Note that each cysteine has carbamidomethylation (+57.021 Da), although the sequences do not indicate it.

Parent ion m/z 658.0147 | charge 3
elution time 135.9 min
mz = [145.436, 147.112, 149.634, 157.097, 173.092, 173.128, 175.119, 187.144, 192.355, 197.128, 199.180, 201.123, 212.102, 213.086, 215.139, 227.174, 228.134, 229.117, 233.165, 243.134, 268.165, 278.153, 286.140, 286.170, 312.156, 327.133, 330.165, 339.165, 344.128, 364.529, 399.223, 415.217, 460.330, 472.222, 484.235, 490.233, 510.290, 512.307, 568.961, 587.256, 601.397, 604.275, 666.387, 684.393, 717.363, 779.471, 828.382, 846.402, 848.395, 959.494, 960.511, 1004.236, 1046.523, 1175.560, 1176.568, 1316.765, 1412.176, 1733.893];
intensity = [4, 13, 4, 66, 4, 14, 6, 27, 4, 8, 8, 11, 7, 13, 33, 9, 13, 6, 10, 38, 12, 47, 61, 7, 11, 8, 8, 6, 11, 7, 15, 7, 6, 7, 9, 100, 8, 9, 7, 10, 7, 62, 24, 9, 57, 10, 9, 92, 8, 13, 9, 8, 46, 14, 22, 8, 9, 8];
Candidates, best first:
1. GVELLATIESIEINPDMK 99%
Modified residues: none
Chemical formula: C86H146N20O30S
Intensity explained: 82%
Cleavages seen: 14 of 17
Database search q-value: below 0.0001
Protein: Flagellar P-ring protein (flgI, Q6MQD7)
Neutral mass: 1971.022 Da
Residues the ladder does not order: G1-V2, A6-T7, P15-D16
Peak annotations: 147.112 y1 +K, 278.153 y2 +M, 490.233 y4 +PD, 604.275 y5 +N, 717.363 y6 +I, 846.402 y7 +E, 959.494 y8 +I, 1046.523 y9 +S, 1175.560 y10 +E, 157.097 b2 +GV, 286.140 b3 +E, 399.223 b4 +L, 512.307 b5 +L, 684.393 b7 +AT, 472.222 y4-H2O, 666.387 b7-H2O, 779.471 b8-H2O, 173.092 internal AT, 173.128 internal SI-CO, 187.144 internal TI-CO, 197.128 internal TI-H2O, 199.180 internal LL-CO, 201.123 internal SI, 212.102 internal NP, 213.086 internal PD, 215.139 internal TI, 227.174 internal LL, 228.134 internal IN, 229.117 internal VE, 243.134 internal EL, 312.156 internal IES-H2O, 330.165 internal IES, 344.128 internal PDM, 415.217 internal ATIE

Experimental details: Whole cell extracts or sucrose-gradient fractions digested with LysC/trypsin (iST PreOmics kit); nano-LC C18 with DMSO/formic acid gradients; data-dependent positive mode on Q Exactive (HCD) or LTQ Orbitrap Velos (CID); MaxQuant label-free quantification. Sample details: organism: Bdellovibrio bacteriovorus; material: cells; extract: whole cell extract; method: Q Exactive, HCD, 120 min gradient. The protease used was trypsin. Fragmentation = HCD.